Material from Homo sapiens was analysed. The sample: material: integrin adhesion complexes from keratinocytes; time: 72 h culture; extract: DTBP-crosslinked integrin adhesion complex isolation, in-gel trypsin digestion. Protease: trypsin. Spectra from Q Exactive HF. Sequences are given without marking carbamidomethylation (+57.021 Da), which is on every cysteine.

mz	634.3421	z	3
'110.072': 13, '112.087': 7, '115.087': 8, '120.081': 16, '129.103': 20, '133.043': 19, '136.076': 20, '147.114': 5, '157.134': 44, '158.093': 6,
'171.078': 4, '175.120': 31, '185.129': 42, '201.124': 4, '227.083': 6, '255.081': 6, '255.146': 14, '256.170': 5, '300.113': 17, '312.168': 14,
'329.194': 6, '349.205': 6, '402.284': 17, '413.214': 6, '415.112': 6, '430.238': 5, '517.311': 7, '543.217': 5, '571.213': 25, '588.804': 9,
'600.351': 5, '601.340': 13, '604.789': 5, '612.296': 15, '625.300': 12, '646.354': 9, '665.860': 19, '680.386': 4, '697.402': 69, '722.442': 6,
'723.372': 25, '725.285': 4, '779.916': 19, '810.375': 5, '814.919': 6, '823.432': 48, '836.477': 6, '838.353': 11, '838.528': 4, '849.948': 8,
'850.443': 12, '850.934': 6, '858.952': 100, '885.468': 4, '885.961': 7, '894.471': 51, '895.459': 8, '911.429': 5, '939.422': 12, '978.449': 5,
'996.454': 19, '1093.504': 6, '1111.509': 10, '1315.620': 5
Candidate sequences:
- LAASLN[+0.9840]EARQELSDKVR	near certain
Modifications: deamidation on N6
Molecular formula: C79H137N25O29
Calculated monoisotopic mass: 1900.0014 Da
Share of listed intensity explained: 51%
Precursor neutral mass: 1900.004 Da
Ions assigned: 175.120 (y1), 402.284 (y3), 517.311 (y4), 601.340 (y10++), 665.860 (y11++), 723.372 (y12++), 779.916 (y13++), 823.432 (y14++), 858.952 (y15++), 894.471 (y16++), 185.129 (b2), 256.170 (b3), 158.093 (y1-NH3), 814.919 (y14-NH3++), 849.948 (y15-H2O++), 850.443 (y15-NH3++), 885.468 (y16-H2O++), 885.961 (y16-NH3++), 157.134 (a2), 201.124 (int SL), 112.087 (imm R-NH3)